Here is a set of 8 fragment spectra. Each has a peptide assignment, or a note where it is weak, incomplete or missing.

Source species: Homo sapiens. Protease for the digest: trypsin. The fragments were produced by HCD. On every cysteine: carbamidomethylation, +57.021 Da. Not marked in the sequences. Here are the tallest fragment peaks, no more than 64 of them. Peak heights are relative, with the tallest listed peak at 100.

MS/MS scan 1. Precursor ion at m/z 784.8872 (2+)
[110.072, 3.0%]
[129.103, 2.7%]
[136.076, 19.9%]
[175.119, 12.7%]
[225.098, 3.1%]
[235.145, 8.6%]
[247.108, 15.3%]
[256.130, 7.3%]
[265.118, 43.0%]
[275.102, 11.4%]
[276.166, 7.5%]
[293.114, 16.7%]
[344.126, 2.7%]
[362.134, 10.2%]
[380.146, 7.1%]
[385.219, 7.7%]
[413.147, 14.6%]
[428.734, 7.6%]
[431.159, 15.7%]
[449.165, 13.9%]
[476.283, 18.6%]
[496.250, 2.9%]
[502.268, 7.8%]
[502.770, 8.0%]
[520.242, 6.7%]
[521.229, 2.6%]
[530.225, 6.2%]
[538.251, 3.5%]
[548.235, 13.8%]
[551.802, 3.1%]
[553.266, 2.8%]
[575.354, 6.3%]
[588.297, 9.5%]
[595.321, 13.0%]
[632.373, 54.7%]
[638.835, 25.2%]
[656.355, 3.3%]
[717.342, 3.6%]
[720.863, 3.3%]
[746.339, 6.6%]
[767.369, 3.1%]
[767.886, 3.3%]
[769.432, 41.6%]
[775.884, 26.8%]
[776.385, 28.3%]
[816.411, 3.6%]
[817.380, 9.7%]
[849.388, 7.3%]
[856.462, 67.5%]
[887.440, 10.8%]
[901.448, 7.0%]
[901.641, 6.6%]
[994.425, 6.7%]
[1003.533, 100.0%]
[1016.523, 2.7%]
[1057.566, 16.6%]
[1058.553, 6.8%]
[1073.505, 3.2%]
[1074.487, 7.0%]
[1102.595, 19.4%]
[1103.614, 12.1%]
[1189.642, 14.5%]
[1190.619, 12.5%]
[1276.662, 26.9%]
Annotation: y1 (175.119); y2 (276.166); y4 (476.283); y5 (575.354); y6 (632.373); y7 (769.432); y7(2+) (385.219); y8 (856.462); y8(2+) (428.734); y9 (1003.533); y9(2+) (502.268); y10 (1102.595); y10(2+) (551.802); y11 (1189.642); y11(2+) (595.321); y12 (1276.662); y12(2+) (638.835); b2 (293.114); b3 (380.146); b9 (994.425); b2-H2O (275.102); b3-H2O (362.134); b4-H2O (449.165); b5-H2O (548.235); b10-H2O(2+) (538.251); a2 (265.118); parent-H2O(2+) (775.884); parent-NH3(2+) (776.385); internal SH (225.098); immonium H (110.072); immonium Y (136.076); y9(2+) M+1 (502.770)
Best candidate: EYSSVFSHGVSITR
Estimated confidence: 0.99
Explained intensity: 74% | Organism: Homo sapiens | Order taken from the database: E1-Y2, S11-I12

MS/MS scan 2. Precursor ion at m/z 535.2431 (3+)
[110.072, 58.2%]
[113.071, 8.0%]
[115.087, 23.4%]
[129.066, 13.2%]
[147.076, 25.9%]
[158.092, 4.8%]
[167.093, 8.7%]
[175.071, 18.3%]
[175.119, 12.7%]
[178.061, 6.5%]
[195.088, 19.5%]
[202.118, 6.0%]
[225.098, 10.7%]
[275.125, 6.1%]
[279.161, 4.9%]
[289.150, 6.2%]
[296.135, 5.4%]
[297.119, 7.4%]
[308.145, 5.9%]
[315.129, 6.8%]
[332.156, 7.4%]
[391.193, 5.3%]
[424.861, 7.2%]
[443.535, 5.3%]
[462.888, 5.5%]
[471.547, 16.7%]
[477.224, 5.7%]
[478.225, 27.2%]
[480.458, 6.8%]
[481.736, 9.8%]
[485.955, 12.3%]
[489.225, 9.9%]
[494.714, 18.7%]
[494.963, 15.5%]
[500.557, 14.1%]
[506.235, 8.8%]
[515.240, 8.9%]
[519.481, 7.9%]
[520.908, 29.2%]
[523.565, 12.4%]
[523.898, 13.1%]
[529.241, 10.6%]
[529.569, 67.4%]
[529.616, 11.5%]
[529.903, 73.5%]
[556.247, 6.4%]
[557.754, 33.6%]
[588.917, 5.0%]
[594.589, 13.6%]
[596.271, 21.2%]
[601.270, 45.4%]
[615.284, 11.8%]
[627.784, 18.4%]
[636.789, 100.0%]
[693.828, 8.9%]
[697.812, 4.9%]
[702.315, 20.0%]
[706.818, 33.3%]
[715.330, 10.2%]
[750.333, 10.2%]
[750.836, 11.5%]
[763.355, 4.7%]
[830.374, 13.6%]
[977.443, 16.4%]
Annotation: y1 (175.119); y3 (391.193); y4 (478.225); y5 (615.284); y5(2+) (308.145); y6 (702.315); y7 (830.374); y8 (977.443); y8(2+) (489.225); y9(2+) (557.754); y10(2+) (601.270); y11(2+) (636.789); y11(3+) (424.861); y12(2+) (715.330); y12(3+) (477.224); y13(3+) (506.235); b2 (175.071); b3 (332.156); y1-NH3 (158.092); y11-H2O(2+) (627.784); y12-NH3(2+) (706.818); y13-NH3(2+) (750.333); b3-NH3 (315.129); a2 (147.076); parent-H2O(3+) (529.241); parent-NH3(3+) (529.569); internal SH (225.098); internal ASH (296.135); immonium H (110.072); parent-NH3(3+) M+1 (529.903); y13-NH3(2+) M+1 (750.836)
Best candidate: SSR[Deamidated]ASHFQSHSSER
Estimated confidence: 0.99
Explained intensity: 66% | Organism: Homo sapiens | Order taken from the database: S12-E13

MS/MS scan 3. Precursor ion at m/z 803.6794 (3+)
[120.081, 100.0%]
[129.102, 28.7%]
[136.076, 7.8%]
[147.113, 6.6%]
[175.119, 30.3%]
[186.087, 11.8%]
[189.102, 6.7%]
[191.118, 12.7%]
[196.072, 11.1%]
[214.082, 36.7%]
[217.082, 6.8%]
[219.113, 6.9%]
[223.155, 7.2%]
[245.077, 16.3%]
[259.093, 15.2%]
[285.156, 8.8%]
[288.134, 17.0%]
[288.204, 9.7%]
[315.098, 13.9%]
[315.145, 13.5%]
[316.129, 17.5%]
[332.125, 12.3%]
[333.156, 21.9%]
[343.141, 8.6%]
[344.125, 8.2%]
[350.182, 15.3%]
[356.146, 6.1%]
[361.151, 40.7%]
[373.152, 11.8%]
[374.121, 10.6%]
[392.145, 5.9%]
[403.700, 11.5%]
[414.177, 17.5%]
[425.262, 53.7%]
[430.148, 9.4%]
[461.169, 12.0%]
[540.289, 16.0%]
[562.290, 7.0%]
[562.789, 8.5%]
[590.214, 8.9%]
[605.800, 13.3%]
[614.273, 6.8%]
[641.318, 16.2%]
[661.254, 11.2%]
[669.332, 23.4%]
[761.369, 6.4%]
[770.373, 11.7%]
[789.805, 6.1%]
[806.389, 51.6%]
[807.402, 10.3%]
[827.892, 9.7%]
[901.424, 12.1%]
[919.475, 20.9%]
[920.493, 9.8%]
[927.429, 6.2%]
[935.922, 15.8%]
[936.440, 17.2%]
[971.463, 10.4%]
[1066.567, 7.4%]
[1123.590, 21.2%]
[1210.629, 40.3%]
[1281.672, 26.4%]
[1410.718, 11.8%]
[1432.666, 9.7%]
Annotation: y1 (175.119); y2 (288.204); y3 (425.262); y4 (540.289); y5 (669.332); y6 (806.389); y6(2+) (403.700); y7 (919.475); y9(2+) (562.290); y10(2+) (605.800); y11(2+) (641.318); y13(2+) (770.373); y15(2+) (901.424); y13-H2O(2+) (761.369); b5-H2O (590.214); internal DEE (374.121); internal FDE (392.145); immonium F (120.081); y9(2+) M+1 (562.789)
Best candidate: [Carbamyl]-N[Deamidated]AFACFDEEASGFIHEDHLR
Estimated confidence: 0.95
Explained intensity: 40% | Organism: Homo sapiens | Order taken from the database: N1-C5, F6-D7, G12-F13

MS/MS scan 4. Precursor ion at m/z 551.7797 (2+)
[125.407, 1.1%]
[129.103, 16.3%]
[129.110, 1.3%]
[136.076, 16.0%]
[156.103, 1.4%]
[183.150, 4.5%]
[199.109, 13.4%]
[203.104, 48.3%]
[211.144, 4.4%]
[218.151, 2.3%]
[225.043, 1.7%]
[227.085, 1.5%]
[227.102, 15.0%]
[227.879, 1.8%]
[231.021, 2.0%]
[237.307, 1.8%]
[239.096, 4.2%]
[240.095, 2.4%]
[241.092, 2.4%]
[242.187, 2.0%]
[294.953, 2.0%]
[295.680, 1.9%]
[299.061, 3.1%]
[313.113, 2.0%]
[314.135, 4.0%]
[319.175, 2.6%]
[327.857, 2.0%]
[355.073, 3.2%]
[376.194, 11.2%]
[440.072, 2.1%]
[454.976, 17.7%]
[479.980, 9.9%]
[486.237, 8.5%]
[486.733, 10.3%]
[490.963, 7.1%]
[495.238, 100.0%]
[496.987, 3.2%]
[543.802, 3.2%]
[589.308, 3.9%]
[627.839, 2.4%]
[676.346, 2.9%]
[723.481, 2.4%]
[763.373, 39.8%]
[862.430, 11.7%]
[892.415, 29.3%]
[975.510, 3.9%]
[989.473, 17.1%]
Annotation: y3 (319.175); y4 (376.194); y6 (589.308); y7 (676.346); y8 (763.373); y9 (892.415); y10 (989.473); y10(2+) (495.238); b2 (211.144); y10-H2O(2+) (486.237); a2 (183.150); internal PE-CO (199.109); internal PE (227.102); internal PES (314.135)
Best candidate: IPESSNVGGSR
Estimated confidence: 0.99
Explained intensity: 57% | Organism: Homo sapiens | Order taken from the database: N6-V7, G9-R11

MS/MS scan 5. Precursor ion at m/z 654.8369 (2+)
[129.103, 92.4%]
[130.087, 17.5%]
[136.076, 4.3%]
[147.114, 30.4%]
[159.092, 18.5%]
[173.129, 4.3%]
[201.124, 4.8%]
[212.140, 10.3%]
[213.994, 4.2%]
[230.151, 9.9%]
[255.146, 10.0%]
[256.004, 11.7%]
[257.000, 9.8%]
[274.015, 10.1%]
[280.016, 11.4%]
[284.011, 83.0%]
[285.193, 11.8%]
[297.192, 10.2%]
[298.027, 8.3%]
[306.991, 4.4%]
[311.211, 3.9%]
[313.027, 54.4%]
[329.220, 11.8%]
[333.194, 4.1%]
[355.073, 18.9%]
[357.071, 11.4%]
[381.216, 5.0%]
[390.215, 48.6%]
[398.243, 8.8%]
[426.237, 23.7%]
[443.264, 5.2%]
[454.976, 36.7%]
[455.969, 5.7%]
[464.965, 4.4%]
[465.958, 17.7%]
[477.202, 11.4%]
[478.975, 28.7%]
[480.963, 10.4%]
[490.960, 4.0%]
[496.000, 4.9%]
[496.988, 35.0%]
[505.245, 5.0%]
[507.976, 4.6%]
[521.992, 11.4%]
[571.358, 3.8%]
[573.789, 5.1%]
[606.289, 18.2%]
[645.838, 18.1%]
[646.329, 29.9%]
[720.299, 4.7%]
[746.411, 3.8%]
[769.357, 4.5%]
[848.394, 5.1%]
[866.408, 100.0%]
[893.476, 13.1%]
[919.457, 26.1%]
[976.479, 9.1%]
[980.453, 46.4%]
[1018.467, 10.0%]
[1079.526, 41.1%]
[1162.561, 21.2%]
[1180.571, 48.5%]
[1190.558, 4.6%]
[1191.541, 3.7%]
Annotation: y1 (147.114); y2 (333.194); y3 (390.215); y4 (505.245); y5 (606.289); y6 (769.357); y7 (866.408); y8 (980.453); y9 (1079.526); y10 (1180.571); b2 (230.151); b3 (329.220); b4 (443.264); b8 (919.457); b9 (976.479); b10 (1162.561); y1-H2O (129.103); y1-NH3 (130.087); y7-H2O (848.394); b2-H2O (212.140); b3-H2O (311.211); b4-NH3 (426.237); parent-NH3(2+) (646.329); internal TV-CO (173.129); internal TV (201.124); internal PYTN[Deamidated] (477.202); internal PYTN[Deamidated]GW (720.299); immonium Y (136.076); immonium W (159.092)
Best candidate: KTVNPYTN[Deamidated]GWK
Estimated confidence: 0.99
Explained intensity: 57% | Organism: Homo sapiens | Order taken from the database: none

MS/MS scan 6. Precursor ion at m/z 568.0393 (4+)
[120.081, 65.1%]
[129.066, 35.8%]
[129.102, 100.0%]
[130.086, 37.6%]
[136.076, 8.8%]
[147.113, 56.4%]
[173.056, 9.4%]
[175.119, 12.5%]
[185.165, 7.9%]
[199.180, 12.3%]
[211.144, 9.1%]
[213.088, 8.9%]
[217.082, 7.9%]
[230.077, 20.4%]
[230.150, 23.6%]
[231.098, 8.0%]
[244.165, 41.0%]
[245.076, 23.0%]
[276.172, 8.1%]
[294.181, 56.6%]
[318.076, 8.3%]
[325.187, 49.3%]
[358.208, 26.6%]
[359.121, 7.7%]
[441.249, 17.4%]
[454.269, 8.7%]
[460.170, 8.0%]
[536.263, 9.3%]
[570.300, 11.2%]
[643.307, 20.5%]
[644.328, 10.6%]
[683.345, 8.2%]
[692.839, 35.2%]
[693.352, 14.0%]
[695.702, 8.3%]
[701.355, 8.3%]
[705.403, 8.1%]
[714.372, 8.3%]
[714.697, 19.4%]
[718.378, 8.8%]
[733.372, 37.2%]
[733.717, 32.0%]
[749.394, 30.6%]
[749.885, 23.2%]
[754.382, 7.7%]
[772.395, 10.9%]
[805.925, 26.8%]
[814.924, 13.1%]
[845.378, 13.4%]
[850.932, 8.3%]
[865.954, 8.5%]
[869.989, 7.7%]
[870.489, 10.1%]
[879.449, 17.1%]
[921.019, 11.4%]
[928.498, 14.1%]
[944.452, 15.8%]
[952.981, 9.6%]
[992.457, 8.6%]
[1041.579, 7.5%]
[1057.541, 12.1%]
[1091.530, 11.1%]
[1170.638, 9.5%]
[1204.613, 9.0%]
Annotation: y1 (147.113); y2 (294.181); y3 (441.249); y4 (570.300); y8(2+) (536.263); y10(2+) (643.307); y11(2+) (692.839); y12(2+) (749.394); y13(2+) (805.925); y18(3+) (714.372); y19(3+) (733.372); b2 (129.066); b8 (772.395); y1-H2O (129.102); y1-NH3 (130.086); y2-H2O (276.172); b8-H2O (754.382); internal GGD (230.077); internal GGDE (359.121); immonium F (120.081)
Best candidate: AGGDETKLLVVDRETDEFFK
Estimated confidence: 0.99
Explained intensity: 50% | Organism: Homo sapiens | Order taken from the database: G3-K7, V11-D12, R13-D16

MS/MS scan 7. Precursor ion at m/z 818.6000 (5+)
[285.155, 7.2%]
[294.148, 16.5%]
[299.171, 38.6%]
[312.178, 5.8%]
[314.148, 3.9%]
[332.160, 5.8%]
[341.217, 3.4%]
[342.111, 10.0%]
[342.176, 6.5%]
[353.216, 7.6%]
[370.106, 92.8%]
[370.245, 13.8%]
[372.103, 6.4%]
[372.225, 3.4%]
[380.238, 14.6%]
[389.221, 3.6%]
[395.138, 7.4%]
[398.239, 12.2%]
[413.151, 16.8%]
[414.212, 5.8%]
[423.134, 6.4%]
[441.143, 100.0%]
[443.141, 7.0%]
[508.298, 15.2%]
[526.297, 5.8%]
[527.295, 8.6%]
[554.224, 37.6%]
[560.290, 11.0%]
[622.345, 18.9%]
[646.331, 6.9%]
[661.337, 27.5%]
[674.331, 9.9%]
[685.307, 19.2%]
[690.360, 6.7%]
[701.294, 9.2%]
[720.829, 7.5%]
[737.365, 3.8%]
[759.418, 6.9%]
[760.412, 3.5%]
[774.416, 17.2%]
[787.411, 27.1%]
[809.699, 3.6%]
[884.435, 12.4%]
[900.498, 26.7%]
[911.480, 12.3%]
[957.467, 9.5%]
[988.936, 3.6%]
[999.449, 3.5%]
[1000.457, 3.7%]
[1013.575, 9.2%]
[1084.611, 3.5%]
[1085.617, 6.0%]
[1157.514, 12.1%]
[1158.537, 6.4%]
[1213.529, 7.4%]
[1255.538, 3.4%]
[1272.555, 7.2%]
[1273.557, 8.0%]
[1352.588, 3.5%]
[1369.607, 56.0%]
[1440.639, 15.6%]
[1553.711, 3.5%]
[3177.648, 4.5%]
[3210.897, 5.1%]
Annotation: y2 (312.178); y4 (508.298); y5 (622.345); y6 (737.365); y7 (884.435); y8 (999.449); y10 (1157.514); y11 (1272.555); y12 (1369.607); y12(2+) (685.307); y13 (1440.639); y13(2+) (720.829); y14 (1553.711); y11-NH3 (1255.538); y12-NH3 (1352.588); internal LLN (341.217); internal GGWL (414.212); internal PIYGGW (674.331); y8 M+1 (1000.457); y11 M+1 (1273.557)
Best candidate: [Acetyl]-ESHLLNDEDLTQAKPIYGGWLLLAPDGTDFDNPVHR
Estimated confidence: 0.90
Explained intensity: 25% | Organism: Homo sapiens | Order taken from the database: E1-L22, G27-T28, P33-V34, H35-R36

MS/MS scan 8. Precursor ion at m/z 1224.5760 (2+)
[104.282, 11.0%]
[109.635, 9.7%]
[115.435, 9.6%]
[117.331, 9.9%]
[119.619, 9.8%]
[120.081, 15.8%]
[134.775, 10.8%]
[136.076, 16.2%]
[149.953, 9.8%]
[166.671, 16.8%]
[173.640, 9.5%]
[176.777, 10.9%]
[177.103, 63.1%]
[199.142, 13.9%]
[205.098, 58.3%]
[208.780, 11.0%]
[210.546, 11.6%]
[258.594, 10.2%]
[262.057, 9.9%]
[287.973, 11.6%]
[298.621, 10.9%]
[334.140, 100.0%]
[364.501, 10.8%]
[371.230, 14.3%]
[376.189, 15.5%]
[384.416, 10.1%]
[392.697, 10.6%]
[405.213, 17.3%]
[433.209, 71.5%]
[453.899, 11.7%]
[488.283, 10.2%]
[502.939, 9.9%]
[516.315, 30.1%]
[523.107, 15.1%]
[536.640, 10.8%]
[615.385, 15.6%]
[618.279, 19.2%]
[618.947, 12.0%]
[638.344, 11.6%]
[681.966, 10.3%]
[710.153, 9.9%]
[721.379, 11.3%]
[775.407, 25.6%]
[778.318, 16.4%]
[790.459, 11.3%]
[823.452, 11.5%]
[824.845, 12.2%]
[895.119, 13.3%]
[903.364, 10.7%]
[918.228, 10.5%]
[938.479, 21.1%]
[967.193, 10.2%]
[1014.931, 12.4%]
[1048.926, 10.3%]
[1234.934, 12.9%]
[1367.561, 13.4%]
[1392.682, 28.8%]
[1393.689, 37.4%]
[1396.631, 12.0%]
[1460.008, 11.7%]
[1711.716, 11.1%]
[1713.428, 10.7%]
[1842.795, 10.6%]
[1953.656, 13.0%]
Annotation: y4 (516.315); y5 (615.385); y6 (775.407); y7 (938.479); y11 (1392.682); b2 (205.098); b3 (334.140); b4 (433.209); y3-NH3 (371.230); a2 (177.103); a4 (405.213); internal VV (199.142); internal FEV (376.189); internal PIDEY (618.279); immonium F (120.081); immonium Y (136.076); y11 M+1 (1393.689)
Best candidate: GFEVVYMTEPIDEYCVQQLK
Estimated confidence: 0.75
Next best: GFEVIYMSEPIDEYCVQQLK 0.15
More than one peptide fits the precursor and some of the fragments.